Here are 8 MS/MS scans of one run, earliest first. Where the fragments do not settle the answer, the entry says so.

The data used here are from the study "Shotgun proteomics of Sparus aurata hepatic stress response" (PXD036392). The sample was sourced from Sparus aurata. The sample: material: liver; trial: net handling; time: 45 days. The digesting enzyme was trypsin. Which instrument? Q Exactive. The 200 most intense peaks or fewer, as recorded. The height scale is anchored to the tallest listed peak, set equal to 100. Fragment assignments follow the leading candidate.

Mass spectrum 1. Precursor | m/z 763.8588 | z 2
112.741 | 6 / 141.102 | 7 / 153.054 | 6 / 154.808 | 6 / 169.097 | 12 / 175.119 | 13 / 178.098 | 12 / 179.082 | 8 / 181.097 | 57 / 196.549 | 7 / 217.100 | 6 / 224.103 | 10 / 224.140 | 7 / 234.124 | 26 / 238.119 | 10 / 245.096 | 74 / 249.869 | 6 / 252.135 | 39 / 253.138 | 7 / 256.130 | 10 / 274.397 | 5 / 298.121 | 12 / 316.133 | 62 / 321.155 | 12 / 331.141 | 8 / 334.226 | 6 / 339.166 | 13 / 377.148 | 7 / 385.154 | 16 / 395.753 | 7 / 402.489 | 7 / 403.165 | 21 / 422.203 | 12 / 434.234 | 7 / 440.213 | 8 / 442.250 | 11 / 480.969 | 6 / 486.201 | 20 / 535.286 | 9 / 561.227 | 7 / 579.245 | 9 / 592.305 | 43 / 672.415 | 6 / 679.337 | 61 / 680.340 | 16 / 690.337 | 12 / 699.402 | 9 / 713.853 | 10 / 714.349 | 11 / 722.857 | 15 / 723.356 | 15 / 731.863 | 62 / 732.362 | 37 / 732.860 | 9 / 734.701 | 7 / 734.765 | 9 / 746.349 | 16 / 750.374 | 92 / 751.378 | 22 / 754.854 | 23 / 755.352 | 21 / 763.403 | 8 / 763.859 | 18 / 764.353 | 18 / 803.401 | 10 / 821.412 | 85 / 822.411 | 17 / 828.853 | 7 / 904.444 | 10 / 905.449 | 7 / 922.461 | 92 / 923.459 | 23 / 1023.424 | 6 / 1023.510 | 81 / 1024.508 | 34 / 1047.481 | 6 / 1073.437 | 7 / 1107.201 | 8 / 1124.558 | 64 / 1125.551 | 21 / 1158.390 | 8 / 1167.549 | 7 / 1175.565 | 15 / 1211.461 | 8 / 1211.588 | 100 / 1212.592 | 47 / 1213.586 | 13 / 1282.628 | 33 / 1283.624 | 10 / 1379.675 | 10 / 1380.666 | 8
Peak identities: 175.119 = y1 | 434.234 = y4 | 535.286 = y5 | 592.305 = y6 | 679.337 = y7 | 750.374 = y8 | 821.412 = y9 | 922.461 = y10 | 1023.510 = y11 | 1124.558 = y12 | 1211.588 = y13 | 1282.628 = y14 | 1379.675 = y15 | 690.337 = y15++ | 245.096 = b2 | 316.133 = b3 | 403.165 = b4 | 803.401 = y9-H2O | 904.444 = y10-H2O | 181.097 = b2-CH4SO | 252.135 = b3-CH4SO | 298.121 = b3-H2O | 339.166 = b4-CH4SO | 385.154 = b4-H2O | 440.213 = b5-CH4SO | 486.201 = b5-H2O | 217.100 = a2 | 731.863 = prec-CH4SO++ | 754.854 = prec-H2O++ | 763.859 = prec++ | 141.102 = int(PA-CO) | 169.097 = int(PA) | 238.119 = int(PAS-H2O) | 256.130 = int(PAS) | 253.138 = b3-CH4SO 13C | 680.340 = y7 13C | 732.362 = prec-CH4SO++ 13C | 732.860 = prec-CH4SO++ 13C2 | 751.378 = y8 13C | 755.352 = prec-H2O++ 13C | 764.353 = prec++ 13C | 822.411 = y9 13C | 905.449 = y10-H2O 13C | 923.459 = y10 13C | 1024.508 = y11 13C | 1125.551 = y12 13C | 1212.592 = y13 13C | 1213.586 = y13 13C2 | 1283.624 = y14 13C
Rank 1: M(ox)PASTTTAASGTATSR (99%)
Modifications: oxidation on M1
Molecular formula: C59H103N19O26S
Error: -0.8 ppm
Bonds covered: 13 of 15
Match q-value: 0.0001
Taxon: Sparus aurata

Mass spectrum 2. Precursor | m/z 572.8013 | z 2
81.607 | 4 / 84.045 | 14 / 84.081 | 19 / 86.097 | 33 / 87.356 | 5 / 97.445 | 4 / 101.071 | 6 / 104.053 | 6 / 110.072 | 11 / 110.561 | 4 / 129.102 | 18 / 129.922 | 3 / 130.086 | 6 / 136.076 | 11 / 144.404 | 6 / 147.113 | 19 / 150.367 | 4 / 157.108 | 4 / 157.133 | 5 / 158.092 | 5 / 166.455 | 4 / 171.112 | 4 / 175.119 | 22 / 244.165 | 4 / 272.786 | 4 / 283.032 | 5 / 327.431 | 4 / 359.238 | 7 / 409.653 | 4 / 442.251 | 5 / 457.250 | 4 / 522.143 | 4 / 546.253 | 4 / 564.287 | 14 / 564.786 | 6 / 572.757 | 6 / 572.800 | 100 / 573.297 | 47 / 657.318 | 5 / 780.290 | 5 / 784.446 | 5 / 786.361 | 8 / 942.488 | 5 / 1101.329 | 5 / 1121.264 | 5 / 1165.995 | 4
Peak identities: 175.119 = y1 | 359.238 = y3 | 657.318 = b5 | 786.361 = b6 | 157.108 = y1-H2O | 158.092 = y1-NH3 | 564.287 = prec-NH3++ | 572.800 = prec++ | 84.045 = Imm-E-H2O | 86.097 = Imm-L/I | 564.786 = prec-NH3++ 13C | 573.297 = prec++ 13C
Rank 1: RLEEEELAR (90%)
Modifications: none
Molecular formula: C47H81N15O18
Error: -0.3 ppm
Bonds covered: 3 of 8
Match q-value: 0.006
Taxon: Sparus aurata

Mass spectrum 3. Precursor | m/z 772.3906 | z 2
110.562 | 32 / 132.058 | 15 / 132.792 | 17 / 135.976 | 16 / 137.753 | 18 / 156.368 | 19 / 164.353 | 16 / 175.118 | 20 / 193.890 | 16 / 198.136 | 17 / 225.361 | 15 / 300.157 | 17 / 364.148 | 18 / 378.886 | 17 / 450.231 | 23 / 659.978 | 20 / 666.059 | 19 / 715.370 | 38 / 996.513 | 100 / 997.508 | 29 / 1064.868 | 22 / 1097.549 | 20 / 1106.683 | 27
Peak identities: 175.118 = y1 | 715.370 = y6 | 450.231 = y8++ | 996.513 = y9 | 1097.549 = y10 | 300.157 = b3 | 364.148 = int(DFT) | 997.508 = y9 13C
Rank 1: IADFTPPSPSQIDR (90%)
Modifications: none
Molecular formula: C68H106N18O23
Error: -0.8 ppm
Bonds covered: 6 of 13
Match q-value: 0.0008
Taxon: Sparus aurata

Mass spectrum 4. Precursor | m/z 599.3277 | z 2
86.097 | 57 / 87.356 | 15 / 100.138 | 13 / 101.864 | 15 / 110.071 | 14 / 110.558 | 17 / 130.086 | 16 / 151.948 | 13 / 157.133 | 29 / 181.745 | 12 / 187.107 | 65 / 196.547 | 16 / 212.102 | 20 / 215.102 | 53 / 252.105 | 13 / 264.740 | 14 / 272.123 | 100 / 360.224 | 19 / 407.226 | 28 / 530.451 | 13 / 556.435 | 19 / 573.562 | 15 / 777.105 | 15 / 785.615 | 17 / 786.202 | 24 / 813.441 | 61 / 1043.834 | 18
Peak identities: 360.224 = y4 | 813.441 = y8 | 407.226 = y8++ | 215.102 = b2 | 272.123 = b3 | 130.086 = y1-NH3 | 187.107 = a2 | 212.102 = int(PN) | 86.097 = Imm-L/I
Rank 1: DVGLPNIEAAAK (90%)
Modifications: none
Molecular formula: C52H88N14O18
Error: +0.6 ppm
Bonds covered: 4 of 11
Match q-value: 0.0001
Taxon: Sparus aurata

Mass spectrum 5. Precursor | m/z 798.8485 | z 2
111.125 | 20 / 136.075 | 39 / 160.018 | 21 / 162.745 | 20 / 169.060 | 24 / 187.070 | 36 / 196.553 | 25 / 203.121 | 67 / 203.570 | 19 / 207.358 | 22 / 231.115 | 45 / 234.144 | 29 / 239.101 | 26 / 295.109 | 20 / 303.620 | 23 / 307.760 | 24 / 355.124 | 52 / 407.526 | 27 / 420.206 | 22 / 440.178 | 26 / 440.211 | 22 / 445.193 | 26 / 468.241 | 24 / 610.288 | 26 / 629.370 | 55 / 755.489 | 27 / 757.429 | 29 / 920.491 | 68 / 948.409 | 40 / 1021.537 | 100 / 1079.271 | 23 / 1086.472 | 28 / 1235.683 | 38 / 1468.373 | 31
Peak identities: 234.144 = y2 | 468.241 = y4 | 948.409 = y8 | 187.070 = b2 | 169.060 = b2-H2O | 355.124 = b4-H2O | 136.075 = Imm-Y
Rank 1: EGGELYFSDMYASK (90%)
Modifications: none
Molecular formula: C71H101N15O25S
Error: +0.7 ppm
Bonds covered: 4 of 13
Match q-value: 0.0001
Taxon: Sparus aurata
Likely interfering peptide: MVMTLTYQGVQAVR, 2+, precursor 798.92. Ions: 231.115 = b2 | 629.370 = y6 | 757.429 = y7 | 920.491 = y8 | 1021.537 = y9

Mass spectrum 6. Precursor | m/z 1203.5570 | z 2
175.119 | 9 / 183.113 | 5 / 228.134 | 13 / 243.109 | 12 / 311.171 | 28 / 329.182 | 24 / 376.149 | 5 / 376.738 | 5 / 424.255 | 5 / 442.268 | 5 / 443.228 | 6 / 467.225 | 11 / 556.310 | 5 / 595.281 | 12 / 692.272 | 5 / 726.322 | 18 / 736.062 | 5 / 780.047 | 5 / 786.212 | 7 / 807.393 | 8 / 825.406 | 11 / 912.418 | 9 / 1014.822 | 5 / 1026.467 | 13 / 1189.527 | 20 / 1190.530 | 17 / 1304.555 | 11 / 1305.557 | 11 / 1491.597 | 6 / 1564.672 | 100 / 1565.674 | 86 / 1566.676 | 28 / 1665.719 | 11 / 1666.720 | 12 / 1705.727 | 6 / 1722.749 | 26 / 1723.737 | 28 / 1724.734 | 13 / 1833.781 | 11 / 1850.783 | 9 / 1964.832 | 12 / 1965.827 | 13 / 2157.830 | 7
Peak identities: 175.119 = y1 | 467.225 = y3 | 595.281 = y4 | 726.322 = y5 | 912.418 = y7 | 1026.467 = y8 | 1189.527 = y9 | 1304.555 = y10 | 1564.672 = y12 | 1665.719 = y13 | 1722.749 = y14 | 1850.783 = y15 | 1964.832 = y16 | 228.134 = b2 | 329.182 = b3 | 442.268 = b4 | 556.310 = b5 | 1705.727 = y14-NH3 | 1833.781 = y15-NH3 | 311.171 = b3-H2O | 424.255 = b4-H2O | 243.109 = int(NQ) | 376.149 = int(PYD) | 443.228 = int(NTLN) | 1190.530 = y9 13C | 1305.557 = y10 13C | 1565.674 = y12 13C | 1566.676 = y12 13C2 | 1666.720 = y13 13C | 1965.827 = y16 13C
Rank 1: INTLNQGTPYDYNSVMQYER (99%)
Modifications: none
Molecular formula: C104H156N28O36S
Error: +1.5 ppm
Bonds covered: 15 of 19
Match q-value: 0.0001
Taxon: Sparus aurata

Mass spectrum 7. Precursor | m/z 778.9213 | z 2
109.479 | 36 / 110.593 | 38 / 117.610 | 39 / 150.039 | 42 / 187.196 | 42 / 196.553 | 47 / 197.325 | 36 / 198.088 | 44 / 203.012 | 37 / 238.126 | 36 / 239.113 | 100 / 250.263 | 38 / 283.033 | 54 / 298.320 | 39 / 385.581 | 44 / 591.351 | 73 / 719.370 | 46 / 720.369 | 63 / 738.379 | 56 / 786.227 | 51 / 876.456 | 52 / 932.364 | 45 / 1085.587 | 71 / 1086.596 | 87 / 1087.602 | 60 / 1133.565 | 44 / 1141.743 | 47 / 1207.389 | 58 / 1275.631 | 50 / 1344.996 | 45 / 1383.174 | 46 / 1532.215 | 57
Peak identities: 591.351 = y5 | 239.113 = b2
Rank 1: THLDLSGELPSFLK (60%)

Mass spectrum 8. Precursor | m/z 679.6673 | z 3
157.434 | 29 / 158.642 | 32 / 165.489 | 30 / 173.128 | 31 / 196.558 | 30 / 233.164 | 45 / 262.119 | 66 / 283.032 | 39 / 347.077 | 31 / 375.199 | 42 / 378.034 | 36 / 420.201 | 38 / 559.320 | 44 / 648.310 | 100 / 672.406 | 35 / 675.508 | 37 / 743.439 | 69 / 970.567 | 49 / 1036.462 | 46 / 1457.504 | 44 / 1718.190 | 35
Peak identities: 420.201 = y3 | 648.310 = y5 | 1036.462 = y8 | 262.119 = b2 | 375.199 = b3
Rank 1: FNLAGLSIGQC(cam)EVDIMNR (90%)
Modifications: carbamidomethylation on C11
Molecular formula: C86H141N25O28S2
Error: -0.9 ppm
Bonds covered: 5 of 17
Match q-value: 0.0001
Taxon: Sparus aurata